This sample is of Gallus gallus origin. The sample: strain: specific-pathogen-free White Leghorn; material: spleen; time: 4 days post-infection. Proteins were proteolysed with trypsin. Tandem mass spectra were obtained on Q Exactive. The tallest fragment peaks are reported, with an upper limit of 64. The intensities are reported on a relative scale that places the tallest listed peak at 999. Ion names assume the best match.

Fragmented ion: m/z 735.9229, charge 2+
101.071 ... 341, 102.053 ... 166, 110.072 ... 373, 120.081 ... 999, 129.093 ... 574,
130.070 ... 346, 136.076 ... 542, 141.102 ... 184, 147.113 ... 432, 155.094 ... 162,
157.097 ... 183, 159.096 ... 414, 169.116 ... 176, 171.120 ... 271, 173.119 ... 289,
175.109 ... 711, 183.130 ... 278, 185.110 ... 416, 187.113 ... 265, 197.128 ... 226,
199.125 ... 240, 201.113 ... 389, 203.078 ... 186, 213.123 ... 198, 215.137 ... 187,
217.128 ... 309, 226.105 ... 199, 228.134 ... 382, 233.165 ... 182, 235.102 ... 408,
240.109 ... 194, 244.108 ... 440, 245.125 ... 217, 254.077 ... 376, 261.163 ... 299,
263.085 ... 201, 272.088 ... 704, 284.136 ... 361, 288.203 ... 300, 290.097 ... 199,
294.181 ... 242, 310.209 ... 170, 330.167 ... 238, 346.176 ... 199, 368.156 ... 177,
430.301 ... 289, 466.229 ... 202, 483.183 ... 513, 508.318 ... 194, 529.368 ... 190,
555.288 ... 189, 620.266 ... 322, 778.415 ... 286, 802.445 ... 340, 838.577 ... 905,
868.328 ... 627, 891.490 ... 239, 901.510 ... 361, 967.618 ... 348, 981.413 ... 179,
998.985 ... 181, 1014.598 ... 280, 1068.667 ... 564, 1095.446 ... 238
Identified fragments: 147.113 = y1 | 272.088 = b3-H2O | 290.097 = b3 | 430.301 = y4 | 529.368 = y5 | 838.577 = y8 | 967.618 = y9 | 1068.667 = y10
Peptide candidates:
* DSSLTEPVIVGLLK - very strong
Modified residues: none
Calculated mass: 1469.8341 Da
Intensity explained: 17%
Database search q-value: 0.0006
From protein: Serine/threonine protein phosphatase 2A regulatory subunit (PPP2R5D, A0A8V0Z7F0)
Residues: 352-365
Organism: Gallus gallus
Order taken from the database: D1-S3, P7-I9, G11-L13